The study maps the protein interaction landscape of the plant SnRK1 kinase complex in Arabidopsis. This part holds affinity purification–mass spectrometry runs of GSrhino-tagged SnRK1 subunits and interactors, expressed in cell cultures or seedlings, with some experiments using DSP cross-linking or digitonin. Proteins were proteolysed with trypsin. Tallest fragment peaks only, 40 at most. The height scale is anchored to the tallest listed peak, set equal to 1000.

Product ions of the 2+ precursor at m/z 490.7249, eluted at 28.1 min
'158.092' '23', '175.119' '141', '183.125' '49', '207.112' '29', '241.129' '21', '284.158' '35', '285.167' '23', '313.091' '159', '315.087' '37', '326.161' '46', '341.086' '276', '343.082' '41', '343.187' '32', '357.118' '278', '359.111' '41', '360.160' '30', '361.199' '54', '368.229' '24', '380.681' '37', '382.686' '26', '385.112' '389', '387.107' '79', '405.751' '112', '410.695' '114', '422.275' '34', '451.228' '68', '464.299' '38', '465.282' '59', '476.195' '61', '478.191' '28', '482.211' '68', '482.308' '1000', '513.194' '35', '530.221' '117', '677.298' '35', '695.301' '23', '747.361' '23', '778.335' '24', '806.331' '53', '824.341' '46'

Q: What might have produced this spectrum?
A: REEDFER [secure]

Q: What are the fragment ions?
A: 175.119: y1; 451.228: y3; 695.301: y5; 824.341: y6; 530.221: b4; 806.331: b6; 158.092: y1-NH3; 513.194: b4-NH3; 778.335: a6; 482.211: precursor-NH3(2+)